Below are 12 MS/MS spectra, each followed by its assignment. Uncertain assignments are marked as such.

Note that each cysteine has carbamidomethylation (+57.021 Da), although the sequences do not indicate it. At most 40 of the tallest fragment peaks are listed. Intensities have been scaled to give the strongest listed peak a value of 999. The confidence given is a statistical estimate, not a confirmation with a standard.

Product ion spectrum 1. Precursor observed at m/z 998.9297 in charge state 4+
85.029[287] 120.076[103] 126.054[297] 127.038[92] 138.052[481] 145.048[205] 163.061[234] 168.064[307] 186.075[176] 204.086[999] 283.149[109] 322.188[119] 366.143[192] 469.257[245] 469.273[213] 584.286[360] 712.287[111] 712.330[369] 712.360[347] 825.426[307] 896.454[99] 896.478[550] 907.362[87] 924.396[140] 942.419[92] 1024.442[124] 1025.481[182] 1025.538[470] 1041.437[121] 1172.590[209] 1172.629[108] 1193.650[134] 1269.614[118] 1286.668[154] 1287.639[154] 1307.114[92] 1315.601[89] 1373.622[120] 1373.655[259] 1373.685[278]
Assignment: unassigned

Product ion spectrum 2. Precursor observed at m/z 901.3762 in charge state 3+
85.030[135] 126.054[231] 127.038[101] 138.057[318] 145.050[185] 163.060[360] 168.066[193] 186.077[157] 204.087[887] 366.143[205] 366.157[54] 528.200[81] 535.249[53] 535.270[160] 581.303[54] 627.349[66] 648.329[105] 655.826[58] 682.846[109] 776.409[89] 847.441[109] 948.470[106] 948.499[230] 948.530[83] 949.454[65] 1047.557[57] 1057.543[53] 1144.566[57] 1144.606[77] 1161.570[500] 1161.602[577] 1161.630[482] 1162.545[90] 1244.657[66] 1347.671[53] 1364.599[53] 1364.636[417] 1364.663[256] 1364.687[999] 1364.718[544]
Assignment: N(+1540.53)VTAQICIDK (90%)
What each peak is: 535.249 y4 | 648.329 y5 | 776.409 y6 | 847.441 y7 | 948.470 y8 | 1047.557 y9 | 627.349 b6 | 138.057 ox HexNAc fragment | 168.066 ox HexNAc-2H2O | 186.077 ox HexNAc-H2O | 204.087 ox HexNAc | 366.143 ox HexHexNAc | 528.200 ox Hex2HexNAc | 581.303 Y0++ | 682.846 Y1++ | 1161.602 Y0 | 1364.663 Y1

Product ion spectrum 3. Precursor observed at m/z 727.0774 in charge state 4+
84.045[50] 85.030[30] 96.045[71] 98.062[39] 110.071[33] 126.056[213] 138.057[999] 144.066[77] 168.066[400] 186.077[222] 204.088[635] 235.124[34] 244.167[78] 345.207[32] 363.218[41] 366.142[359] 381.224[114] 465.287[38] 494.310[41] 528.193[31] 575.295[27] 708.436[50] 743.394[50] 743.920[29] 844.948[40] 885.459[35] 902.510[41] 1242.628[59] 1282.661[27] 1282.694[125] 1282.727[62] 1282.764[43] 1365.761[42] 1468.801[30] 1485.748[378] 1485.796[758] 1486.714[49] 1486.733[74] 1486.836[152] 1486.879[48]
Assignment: AEFN(+1622.58)ITLIHPK (90%)
What each peak is: 244.167 y2 | 381.224 y3 | 494.310 y4 | 708.436 y6 | 902.510 b8 | 363.218 y3-H2O | 885.459 b8-NH3 | 138.057 ox HexNAc fragment | 144.066 ox HexNAc fragment | 168.066 ox HexNAc-2H2O | 186.077 ox HexNAc-H2O | 204.088 ox HexNAc | 366.142 ox HexHexNAc | 528.193 ox Hex2HexNAc | 743.394 Y1++ | 844.948 Y2++ | 1282.727 Y0 | 1485.796 Y1 | 84.045 imm. E-H2O | 110.071 imm. H

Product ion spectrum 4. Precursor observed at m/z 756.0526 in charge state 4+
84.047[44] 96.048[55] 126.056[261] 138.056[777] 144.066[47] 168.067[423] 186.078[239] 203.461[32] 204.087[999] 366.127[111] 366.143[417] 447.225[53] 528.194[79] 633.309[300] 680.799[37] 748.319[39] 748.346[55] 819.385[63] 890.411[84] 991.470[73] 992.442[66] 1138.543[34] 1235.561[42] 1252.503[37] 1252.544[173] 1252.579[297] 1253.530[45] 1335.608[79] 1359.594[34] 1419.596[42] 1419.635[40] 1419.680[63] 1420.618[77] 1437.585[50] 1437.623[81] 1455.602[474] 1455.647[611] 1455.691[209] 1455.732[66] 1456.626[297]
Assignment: NFTAADWGQSR with an N-glycan of about 1769 Da, composition not settled (90%)
What each peak is: 633.309 y5 | 748.346 y6 | 819.385 y7 | 890.411 y8 | 991.470 y9 | 1138.543 y10 | 138.056 ox HexNAc fragment | 144.066 ox HexNAc fragment | 168.067 ox HexNAc-2H2O | 186.078 ox HexNAc-H2O | 204.087 ox HexNAc | 366.143 ox HexHexNAc | 528.194 ox Hex2HexNAc | 1252.579 Y0 | 1455.647 Y1

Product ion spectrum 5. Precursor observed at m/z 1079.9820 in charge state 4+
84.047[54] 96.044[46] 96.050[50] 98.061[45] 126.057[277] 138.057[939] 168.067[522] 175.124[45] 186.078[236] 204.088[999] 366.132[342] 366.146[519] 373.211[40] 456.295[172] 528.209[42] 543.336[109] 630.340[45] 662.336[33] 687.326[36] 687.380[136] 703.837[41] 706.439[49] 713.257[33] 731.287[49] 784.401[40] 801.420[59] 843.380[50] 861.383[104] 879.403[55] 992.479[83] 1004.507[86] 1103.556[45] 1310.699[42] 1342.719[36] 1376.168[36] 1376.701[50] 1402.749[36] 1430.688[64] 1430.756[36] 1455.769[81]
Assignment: none found

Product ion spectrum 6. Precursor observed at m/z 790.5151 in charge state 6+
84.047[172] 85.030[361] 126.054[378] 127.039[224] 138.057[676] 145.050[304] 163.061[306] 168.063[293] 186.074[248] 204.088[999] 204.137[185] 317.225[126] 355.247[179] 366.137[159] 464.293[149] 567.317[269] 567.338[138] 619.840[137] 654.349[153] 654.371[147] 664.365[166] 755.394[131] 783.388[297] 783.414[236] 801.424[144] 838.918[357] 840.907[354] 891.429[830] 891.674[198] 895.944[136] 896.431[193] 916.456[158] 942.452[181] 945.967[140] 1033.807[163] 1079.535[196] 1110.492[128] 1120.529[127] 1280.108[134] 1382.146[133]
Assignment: VVRPDSELGERPPEDN(+1378.48)QSFQYDHEAFLGK (90%)
What each peak is: 204.137 y2 | 464.293 y4 | 664.365 y6 | 801.424 y7 | 916.456 y8 | 1079.535 y9 | 355.247 b3 | 567.317 b5 | 654.349 b6 | 783.388 b7 | 619.840 b11++ | 838.918 b15++ | 895.944 b16++ | 1280.108 b22++ | 783.414 y7-H2O | 138.057 ox HexNAc fragment | 168.063 ox HexNAc-2H2O | 186.074 ox HexNAc-H2O | 204.088 ox HexNAc | 366.137 ox HexHexNAc | 891.429 Y1++++ | 1120.529 Y0+++ | 891.674 Y1++++ isotope

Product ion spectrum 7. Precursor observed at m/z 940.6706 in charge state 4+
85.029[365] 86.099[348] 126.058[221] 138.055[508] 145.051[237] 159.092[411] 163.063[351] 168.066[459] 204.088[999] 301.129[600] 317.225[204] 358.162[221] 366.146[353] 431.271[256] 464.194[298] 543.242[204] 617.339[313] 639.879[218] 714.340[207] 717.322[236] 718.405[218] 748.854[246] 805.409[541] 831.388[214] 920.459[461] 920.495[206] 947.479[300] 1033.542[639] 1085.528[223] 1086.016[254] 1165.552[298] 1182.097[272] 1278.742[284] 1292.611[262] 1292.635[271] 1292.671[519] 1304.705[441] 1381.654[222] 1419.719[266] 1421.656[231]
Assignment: no confident match

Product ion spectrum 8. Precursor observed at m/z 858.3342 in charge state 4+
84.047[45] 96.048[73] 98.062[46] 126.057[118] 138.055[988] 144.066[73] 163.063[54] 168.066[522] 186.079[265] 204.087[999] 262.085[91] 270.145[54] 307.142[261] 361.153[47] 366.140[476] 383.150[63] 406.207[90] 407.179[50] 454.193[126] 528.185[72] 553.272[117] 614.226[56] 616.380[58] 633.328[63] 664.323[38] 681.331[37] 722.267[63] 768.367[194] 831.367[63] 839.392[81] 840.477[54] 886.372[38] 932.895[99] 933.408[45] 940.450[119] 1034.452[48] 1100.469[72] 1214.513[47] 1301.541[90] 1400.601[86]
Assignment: TCVSNCTASQFVCK plus an N-glycan near 1769 Da; its composition is open (90%)
What each peak is: 307.142 y2 | 406.207 y3 | 553.272 y4 | 681.331 y5 | 768.367 y6 | 839.392 y7 | 940.450 y8 | 1100.469 y9 | 1214.513 y10 | 1301.541 y11 | 262.085 b2 | 361.153 b3 | 722.267 b6 | 664.323 y5-NH3 | 138.055 ox HexNAc fragment | 144.066 ox HexNAc fragment | 168.066 ox HexNAc-2H2O | 186.079 ox HexNAc-H2O | 204.087 ox HexNAc | 366.140 ox HexHexNAc | 528.185 ox Hex2HexNAc | 831.367 Y0++ | 932.895 Y1++ | 1034.452 Y2++

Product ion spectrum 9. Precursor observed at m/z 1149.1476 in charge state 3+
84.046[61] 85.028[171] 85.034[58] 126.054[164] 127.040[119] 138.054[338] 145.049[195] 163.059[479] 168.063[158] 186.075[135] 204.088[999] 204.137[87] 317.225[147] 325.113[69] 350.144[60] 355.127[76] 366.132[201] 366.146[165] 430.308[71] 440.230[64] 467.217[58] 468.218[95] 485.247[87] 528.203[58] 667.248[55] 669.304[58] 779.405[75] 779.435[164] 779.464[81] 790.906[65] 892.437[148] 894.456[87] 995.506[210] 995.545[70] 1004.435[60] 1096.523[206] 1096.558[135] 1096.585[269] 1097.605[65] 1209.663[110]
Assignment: EAGN(+1864.63)ITTDGYEILGK (90%)
What each peak is: 204.137 y2 | 317.225 y3 | 430.308 y4 | 779.435 y7 | 894.456 y8 | 995.506 y9 | 1096.558 y10 | 355.127 b4-NH3 | 467.217 b5-H2O | 1004.435 b10-H2O | 138.054 ox HexNAc fragment | 168.063 ox HexNAc-2H2O | 186.075 ox HexNAc-H2O | 204.088 ox HexNAc | 366.146 ox HexHexNAc | 790.906 Y0++ | 892.437 Y1++ | 84.046 imm. E-H2O

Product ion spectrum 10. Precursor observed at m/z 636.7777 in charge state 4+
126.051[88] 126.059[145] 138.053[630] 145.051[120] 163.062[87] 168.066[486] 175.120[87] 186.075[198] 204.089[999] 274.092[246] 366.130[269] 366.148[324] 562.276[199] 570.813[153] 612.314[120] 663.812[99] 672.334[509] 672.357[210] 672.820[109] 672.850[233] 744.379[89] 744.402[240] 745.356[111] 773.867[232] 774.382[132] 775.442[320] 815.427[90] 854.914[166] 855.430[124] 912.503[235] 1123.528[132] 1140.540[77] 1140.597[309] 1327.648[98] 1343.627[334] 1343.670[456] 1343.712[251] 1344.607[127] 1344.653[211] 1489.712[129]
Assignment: NN(+1403.51)HTASILDR (90%)
What each peak is: 175.120 y1 | 775.442 y7 | 912.503 y8 | 366.148 b3 | 138.053 ox HexNAc fragment | 168.066 ox HexNAc-2H2O | 186.075 ox HexNAc-H2O | 204.089 ox HexNAc | 672.334 Y1++ | 745.356 Y1+Fuc++ | 773.867 Y2++ | 854.914 Y3++ | 1140.597 Y0 | 1343.670 Y1 | 1489.712 Y1+Fuc

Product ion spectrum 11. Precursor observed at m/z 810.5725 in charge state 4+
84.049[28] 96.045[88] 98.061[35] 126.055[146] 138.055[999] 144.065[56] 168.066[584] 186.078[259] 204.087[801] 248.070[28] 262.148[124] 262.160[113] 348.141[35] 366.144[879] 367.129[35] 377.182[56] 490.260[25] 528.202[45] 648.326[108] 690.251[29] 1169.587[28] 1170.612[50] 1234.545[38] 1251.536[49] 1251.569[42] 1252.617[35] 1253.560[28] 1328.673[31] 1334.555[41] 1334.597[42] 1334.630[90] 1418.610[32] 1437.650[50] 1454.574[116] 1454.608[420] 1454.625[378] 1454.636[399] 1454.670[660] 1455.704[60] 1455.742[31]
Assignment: SCIN(+1987.71)ESAIDSR (90%)
What each peak is: 262.148 y2 | 377.182 y3 | 490.260 y4 | 648.326 y6 | 248.070 b2 | 138.055 ox HexNAc fragment | 144.065 ox HexNAc fragment | 168.066 ox HexNAc-2H2O | 186.078 ox HexNAc-H2O | 204.087 ox HexNAc | 366.144 ox HexHexNAc | 528.202 ox Hex2HexNAc | 1251.569 Y0 | 1454.636 Y1

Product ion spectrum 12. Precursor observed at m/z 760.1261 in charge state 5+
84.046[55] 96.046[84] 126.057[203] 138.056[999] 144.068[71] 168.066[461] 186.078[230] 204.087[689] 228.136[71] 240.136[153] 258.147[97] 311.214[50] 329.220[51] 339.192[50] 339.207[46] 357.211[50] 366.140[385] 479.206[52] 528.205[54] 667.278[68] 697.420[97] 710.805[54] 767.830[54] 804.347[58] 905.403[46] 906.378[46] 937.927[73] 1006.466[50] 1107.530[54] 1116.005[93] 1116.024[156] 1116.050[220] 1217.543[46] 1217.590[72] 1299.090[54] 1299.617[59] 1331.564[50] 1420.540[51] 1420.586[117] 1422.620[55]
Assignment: VASVININPNTTHSTGSCR, glycosylated (about 1769 Da of glycan, composition uncertain) (90%)
What each peak is: 479.206 y4 | 667.278 y6 | 804.347 y7 | 905.403 y8 | 1217.543 y11 | 1331.564 y12 | 258.147 b3 | 357.211 b4 | 697.420 b7 | 240.136 b3-H2O | 339.207 b4-H2O | 329.220 a4 | 138.056 ox HexNAc fragment | 144.068 ox HexNAc fragment | 168.066 ox HexNAc-2H2O | 186.078 ox HexNAc-H2O | 204.087 ox HexNAc | 366.140 ox HexHexNAc | 1116.050 Y1++ | 1217.590 Y2++ | 228.136 int IN

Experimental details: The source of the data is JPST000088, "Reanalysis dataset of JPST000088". In terms of species, the sample is from Homo sapiens. Protein digestion was performed with trypsin. Note that the instrument was TripleTOF 5600.